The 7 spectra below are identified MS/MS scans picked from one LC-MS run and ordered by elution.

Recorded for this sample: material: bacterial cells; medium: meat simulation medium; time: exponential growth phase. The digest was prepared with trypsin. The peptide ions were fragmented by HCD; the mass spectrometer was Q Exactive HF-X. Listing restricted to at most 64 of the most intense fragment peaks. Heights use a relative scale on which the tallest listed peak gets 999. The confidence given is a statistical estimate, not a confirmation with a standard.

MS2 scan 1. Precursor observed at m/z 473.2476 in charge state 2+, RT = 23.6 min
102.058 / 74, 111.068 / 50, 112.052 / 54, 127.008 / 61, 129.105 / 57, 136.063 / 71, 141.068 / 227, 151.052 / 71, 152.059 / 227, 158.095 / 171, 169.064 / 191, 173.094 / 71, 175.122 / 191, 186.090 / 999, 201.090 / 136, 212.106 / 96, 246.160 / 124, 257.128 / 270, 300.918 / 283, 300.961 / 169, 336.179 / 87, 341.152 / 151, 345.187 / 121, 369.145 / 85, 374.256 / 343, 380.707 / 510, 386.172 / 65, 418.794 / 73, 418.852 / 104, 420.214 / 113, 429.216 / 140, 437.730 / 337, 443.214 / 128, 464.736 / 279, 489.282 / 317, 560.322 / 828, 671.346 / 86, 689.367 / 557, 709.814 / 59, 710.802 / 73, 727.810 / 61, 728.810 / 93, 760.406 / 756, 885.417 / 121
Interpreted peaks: 175.12 -> y1 | 246.16 -> y2 | 374.26 -> y3 | 489.28 -> y4 | 560.32 -> y5 | 689.37 -> y6 | 345.19 -> y6(2+) | 760.41 -> y7 | 380.71 -> y7(2+) | 437.73 -> y8(2+) | 186.09 -> b2 | 257.13 -> b3 | 386.17 -> b4 | 336.18 -> y6-H2O(2+) | 429.22 -> y8-NH3(2+) | 169.06 -> b2-NH3 | 369.15 -> b4-NH3 | 158.10 -> a2 | 464.74 -> precursor-NH3(2+) | 173.09 -> internal-AE-CO | 201.09 -> internal-AE | 102.06 -> imm E
Peptide matches:
1. ANAEADKAR | very strong, 99%
Modified residues: none | Theoretical neutral mass: 944.4676 Da | Bonds covered: 8 of 8 | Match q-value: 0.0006 | Organism: Carnobacterium divergens | Peptide ends: one end was not made by the enzyme | Order not shown by the fragments: none

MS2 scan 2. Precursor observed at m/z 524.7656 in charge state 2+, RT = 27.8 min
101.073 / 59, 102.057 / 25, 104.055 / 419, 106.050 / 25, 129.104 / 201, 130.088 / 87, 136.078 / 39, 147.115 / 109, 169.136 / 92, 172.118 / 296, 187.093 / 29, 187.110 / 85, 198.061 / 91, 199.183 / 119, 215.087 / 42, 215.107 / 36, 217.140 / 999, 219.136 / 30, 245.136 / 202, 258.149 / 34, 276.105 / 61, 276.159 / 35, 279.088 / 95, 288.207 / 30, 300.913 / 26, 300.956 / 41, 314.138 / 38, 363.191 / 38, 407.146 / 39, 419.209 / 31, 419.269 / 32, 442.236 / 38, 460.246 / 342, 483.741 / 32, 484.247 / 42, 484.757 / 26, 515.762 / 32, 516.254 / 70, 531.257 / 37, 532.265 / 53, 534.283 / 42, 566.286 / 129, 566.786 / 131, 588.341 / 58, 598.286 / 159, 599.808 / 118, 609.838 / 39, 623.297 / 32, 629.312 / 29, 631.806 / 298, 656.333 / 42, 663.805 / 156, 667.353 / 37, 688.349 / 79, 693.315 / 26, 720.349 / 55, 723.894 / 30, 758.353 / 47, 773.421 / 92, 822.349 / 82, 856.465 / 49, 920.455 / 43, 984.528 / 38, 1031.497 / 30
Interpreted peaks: 147.12 -> y1 | 276.16 -> y2 | 363.19 -> y3 | 460.25 -> y4 | 588.34 -> y5 | 773.42 -> y7 | 920.46 -> y8 | 276.11 -> b2 | 129.10 -> y1-H2O | 130.09 -> y1-NH3 | 258.15 -> y2-H2O | 442.24 -> y4-H2O | 856.47 -> y8-CH4SO | 101.07 -> a1 | 515.76 -> precursor-H2O(2+) | 516.25 -> precursor-NH3(2+) | 314.14 -> internal-PSE | 102.06 -> imm E | 104.06 -> imm M
Peptide matches:
1. QM[+15.9949]GQKPSEK | very strong, 99%
Modified residues: oxidation on M2 | Theoretical neutral mass: 1047.5019 Da | Bonds covered: 7 of 8 | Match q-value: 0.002 | Peptide ends: one end was not made by the enzyme | Order not shown by the fragments: G3-Q4

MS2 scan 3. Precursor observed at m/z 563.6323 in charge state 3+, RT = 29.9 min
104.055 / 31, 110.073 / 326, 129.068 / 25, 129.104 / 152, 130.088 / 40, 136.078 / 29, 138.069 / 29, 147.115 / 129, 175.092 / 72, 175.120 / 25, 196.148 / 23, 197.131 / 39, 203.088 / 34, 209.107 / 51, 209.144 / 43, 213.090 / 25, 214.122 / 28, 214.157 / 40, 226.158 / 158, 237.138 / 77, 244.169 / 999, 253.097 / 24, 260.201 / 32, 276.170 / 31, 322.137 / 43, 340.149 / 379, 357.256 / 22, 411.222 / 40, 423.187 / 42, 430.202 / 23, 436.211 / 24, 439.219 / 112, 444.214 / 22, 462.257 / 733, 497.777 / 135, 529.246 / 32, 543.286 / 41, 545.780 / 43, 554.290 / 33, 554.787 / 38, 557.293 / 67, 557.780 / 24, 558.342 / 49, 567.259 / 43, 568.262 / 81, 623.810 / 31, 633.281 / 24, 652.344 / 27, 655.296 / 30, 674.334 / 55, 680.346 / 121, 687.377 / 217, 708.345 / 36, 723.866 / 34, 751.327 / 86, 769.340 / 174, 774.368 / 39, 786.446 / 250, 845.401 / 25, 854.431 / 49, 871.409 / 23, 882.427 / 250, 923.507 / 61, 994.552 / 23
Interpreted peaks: 147.12 -> y1 | 260.20 -> y2 | 623.81 -> y10(2+) | 674.33 -> y11(2+) | 723.87 -> y12(2+) | 129.10 -> y1-H2O | 130.09 -> y1-NH3 | 557.78 -> y9-NH3(2+) | 214.16 -> a2
Peptide matches:
1. QIVTDQENDQKELK at M+1 | strong, 90%
Modified residues: none | Theoretical neutral mass: 1686.8424 Da | Bonds covered: 5 of 13 | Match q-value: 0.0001 | Order not shown by the fragments: Q1-I2, D5-E12

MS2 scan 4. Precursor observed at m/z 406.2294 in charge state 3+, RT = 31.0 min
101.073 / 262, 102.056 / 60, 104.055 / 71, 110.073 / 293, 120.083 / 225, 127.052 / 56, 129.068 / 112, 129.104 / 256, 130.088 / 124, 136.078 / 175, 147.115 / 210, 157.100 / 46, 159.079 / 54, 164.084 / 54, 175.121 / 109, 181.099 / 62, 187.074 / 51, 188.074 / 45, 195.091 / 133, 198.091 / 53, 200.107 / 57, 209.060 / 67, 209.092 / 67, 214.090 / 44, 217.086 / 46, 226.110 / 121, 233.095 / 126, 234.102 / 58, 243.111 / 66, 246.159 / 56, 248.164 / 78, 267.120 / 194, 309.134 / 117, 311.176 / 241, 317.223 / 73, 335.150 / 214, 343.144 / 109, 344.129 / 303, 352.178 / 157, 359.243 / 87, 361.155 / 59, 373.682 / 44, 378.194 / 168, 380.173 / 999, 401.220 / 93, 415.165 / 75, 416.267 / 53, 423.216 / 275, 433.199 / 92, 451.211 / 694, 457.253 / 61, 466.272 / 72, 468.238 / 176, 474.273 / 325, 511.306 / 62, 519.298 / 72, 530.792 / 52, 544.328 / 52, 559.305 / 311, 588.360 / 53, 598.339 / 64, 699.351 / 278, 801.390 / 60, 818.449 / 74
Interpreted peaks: 147.12 -> y1 | 317.22 -> y3 | 588.36 -> y5 | 818.45 -> y7 | 466.27 -> y8(2+) | 530.79 -> y9(2+) | 559.31 -> y10(2+) | 157.10 -> b2 | 130.09 -> y1-NH3 | 129.10 -> a2 | 102.06 -> imm E
Peptide matches:
1. VGEITERN[+0.9840]GLK | strong, 90%
Modified residues: deamidation on N8 | Theoretical neutral mass: 1215.6459 Da | Bonds covered: 7 of 10 | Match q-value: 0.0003 | Organism: Carnobacterium divergens | Order not shown by the fragments: T5-E6, R7-N8, G9-L10

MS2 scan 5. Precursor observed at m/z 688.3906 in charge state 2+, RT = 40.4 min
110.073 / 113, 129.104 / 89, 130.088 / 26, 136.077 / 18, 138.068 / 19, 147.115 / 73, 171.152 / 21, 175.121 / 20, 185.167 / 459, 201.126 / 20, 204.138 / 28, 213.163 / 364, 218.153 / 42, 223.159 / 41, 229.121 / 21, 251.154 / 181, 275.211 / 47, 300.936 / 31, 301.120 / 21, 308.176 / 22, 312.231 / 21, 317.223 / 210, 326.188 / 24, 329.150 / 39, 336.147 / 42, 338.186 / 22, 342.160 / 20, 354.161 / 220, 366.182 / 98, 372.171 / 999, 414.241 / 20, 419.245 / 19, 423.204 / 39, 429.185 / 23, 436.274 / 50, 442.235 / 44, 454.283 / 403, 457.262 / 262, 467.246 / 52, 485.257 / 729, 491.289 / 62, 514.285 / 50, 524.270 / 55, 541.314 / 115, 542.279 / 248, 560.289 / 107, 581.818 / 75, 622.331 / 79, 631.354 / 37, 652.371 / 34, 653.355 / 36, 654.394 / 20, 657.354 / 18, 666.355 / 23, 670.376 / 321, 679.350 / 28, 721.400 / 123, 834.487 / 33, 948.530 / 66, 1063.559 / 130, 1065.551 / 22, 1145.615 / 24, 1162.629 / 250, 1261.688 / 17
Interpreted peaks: 147.12 -> y1 | 275.21 -> y2 | 491.29 -> y4 | 622.33 -> y5 | 721.40 -> y6 | 834.49 -> y7 | 948.53 -> y8 | 1063.56 -> y9 | 1162.63 -> y10 | 581.82 -> y10(2+) | 1261.69 -> y11 | 631.35 -> y11(2+) | 213.16 -> b2 | 312.23 -> b3 | 654.39 -> b6 | 129.10 -> y1-H2O | 130.09 -> y1-NH3 | 185.17 -> a2 | 329.15 -> internal-VDN | 442.24 -> internal-VDNI
Peptide matches:
1. IVVDNIVMSEKK at M+1 | strong, 90%
Modified residues: none | Theoretical neutral mass: 1373.7588 Da | Bonds covered: 10 of 11 | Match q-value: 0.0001 | Order not shown by the fragments: S9-E10

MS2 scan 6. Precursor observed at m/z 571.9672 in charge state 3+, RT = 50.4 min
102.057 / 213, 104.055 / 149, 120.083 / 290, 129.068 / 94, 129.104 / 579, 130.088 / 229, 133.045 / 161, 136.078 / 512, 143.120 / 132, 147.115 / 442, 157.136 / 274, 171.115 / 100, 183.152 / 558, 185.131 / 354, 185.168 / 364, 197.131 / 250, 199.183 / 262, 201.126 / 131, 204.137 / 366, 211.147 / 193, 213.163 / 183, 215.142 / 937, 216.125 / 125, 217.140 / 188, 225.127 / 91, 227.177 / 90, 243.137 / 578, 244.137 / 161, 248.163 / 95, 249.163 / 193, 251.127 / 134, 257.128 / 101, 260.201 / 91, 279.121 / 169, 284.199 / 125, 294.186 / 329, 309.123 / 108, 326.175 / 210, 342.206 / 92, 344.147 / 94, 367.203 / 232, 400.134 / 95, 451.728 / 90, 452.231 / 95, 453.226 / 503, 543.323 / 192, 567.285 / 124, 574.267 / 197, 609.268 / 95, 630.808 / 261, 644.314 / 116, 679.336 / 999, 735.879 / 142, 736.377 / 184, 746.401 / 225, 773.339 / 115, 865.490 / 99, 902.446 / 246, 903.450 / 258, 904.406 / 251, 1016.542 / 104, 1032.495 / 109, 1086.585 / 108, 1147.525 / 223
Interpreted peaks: 147.12 -> y1 | 204.14 -> y2 | 367.20 -> y3 | 644.31 -> y5 | 904.41 -> y7 | 1032.50 -> y8 | 1147.53 -> y9 | 574.27 -> y9(2+) | 630.81 -> y10(2+) | 679.34 -> y11(2+) | 453.23 -> y11(3+) | 735.88 -> y12(2+) | 243.14 -> b2 | 129.10 -> y1-H2O | 130.09 -> y1-NH3 | 225.13 -> b2-H2O | 102.06 -> a1 | 215.14 -> a2 | 326.18 -> internal-PLD | 104.06 -> imm M | 136.08 -> imm Y | 736.38 -> y12(2+) isotope
Peptide matches:
1. EILPLDKMENYYGK at M+1 | very strong, 99%
Modified residues: none | Theoretical neutral mass: 1711.8491 Da | Bonds covered: 10 of 13 | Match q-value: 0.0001 | Order not shown by the fragments: E1-I2, M8-E9, N10-Y11

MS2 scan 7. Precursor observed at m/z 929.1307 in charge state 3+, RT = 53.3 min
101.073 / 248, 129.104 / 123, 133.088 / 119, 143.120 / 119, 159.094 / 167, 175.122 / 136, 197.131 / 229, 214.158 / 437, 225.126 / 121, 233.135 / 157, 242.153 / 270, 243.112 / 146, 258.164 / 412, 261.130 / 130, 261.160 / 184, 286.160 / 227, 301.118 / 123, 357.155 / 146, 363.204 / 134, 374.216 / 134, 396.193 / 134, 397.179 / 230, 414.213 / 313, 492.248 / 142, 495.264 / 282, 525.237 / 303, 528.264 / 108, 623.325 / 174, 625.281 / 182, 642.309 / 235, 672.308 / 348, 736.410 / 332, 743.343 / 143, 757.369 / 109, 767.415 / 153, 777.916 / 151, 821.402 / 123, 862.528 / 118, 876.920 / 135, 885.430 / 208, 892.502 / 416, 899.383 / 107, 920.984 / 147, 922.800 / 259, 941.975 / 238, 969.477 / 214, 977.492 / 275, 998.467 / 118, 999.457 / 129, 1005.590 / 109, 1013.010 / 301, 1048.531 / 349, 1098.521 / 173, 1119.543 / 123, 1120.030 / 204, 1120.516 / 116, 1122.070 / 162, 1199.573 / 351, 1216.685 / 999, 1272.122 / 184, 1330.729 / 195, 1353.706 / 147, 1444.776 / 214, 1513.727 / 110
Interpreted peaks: 175.12 -> y1 | 363.20 -> y3 | 492.25 -> y4 | 767.42 -> y6 | 969.48 -> y8 | 1098.52 -> y9 | 1199.57 -> y10 | 1513.73 -> y13 | 757.37 -> y13(2+) | 821.40 -> y14(2+) | 885.43 -> y15(2+) | 941.98 -> y16(2+) | 977.49 -> y17(2+) | 1013.01 -> y18(2+) | 1048.53 -> y19(2+) | 1122.07 -> y20(2+) | 1272.12 -> y23(2+) | 242.15 -> b2 | 876.92 -> y15-NH3(2+) | 225.13 -> b2-NH3 | 396.19 -> b4-H2O | 397.18 -> b4-NH3 | 525.24 -> b5-NH3 | 672.31 -> b6-NH3 | 743.34 -> b7-NH3 | 101.07 -> a1 | 214.16 -> a2 | 922.80 -> precursor-H2O(3+) | 301.12 -> internal-GDQ
Peptide matches:
1. QLGDQFAAALQQSNITESDFKETSR at M+1 | strong, 95%
Modified residues: none | Theoretical neutral mass: 2783.3362 Da | Bonds covered: 16 of 24 | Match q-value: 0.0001 | Organism: Carnobacterium divergens | Order not shown by the fragments: Q1-L2, G3-Q5, S13-I15, S18-D19, F20-K21, T23-S24